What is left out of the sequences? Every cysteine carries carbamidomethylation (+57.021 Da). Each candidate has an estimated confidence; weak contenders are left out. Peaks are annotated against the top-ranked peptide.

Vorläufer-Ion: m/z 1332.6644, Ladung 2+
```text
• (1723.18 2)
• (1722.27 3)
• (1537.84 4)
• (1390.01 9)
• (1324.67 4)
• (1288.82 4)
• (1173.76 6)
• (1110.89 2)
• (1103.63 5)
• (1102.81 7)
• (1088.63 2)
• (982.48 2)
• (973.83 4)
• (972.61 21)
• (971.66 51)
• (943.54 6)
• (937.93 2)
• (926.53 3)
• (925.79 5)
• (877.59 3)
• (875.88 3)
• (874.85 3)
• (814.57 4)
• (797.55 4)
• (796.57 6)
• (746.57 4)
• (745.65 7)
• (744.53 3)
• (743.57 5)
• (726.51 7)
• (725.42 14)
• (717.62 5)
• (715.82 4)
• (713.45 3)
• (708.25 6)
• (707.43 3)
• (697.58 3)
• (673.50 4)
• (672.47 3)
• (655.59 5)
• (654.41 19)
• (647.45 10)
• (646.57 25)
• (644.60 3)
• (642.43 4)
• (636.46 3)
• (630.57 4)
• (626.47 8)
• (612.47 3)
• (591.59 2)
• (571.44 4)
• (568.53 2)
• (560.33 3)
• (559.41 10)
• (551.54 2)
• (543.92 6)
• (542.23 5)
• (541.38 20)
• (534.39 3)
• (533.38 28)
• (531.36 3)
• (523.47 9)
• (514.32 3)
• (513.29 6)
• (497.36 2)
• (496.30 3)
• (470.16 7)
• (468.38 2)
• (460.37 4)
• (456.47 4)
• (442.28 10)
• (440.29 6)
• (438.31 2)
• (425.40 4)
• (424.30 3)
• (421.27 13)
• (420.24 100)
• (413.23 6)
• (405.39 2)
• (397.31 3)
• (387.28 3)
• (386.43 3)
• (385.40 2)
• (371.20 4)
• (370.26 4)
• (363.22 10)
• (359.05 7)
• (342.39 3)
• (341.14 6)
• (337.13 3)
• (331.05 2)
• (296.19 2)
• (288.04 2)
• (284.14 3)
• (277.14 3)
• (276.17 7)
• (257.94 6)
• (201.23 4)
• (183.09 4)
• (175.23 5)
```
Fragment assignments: 175.23 -> y1, 276.17 -> y2, 341.14 -> b4-H2O, 363.22 -> y3, 420.24 -> y4, 421.27 -> y4 isotope, 442.28 -> b5-H2O, 460.37 -> b5, 531.36 -> a6, 533.38 -> y5, 534.39 -> y5 isotope, 541.38 -> b6-H2O, 542.23 -> b6-H2O isotope, 559.41 -> b6, 560.33 -> b6 isotope, 646.57 -> y6, 647.45 -> y6 isotope, 654.41 -> b7-H2O, 655.59 -> b7-H2O isotope, 672.47 -> b7, 725.42 -> b8-H2O, 726.51 -> b8-H2O isotope, 743.57 -> b8, 744.53 -> b8 isotope, 745.65 -> y7, 746.57 -> y7 isotope, 796.57 -> b9-H2O, 814.57 -> b9, 943.54 -> b10, 971.66 -> y9, 982.48 -> b11-H2O, 1102.81 -> y10, 1103.63 -> y10 isotope, 1173.76 -> y11, 1288.82 -> y12, 1390.01 -> y13
Call: TGEATVLAAEGQFTDAMPEVLIGSTR
Match probability: 99%
Lower-ranked matches: none close
Modifications: none
Calculated monoisotopic mass: 2663.3112 Da
Error: +1.1 ppm
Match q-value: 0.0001
Precursor neutral mass: 2663.314 Da
Stretches of unproven order: T1-T5, G11-F13, P18-E19

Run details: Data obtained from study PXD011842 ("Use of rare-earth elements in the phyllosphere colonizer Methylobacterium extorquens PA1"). The analysed material came from Methylorubrum extorquens PA1. The sample: strain: PA1; material: bacterial cells. Protease used: trypsin. Precursors were fragmented using HCD; instrument: Orbitrap Fusion. Fragment m/z values are accurate only to about 0.5.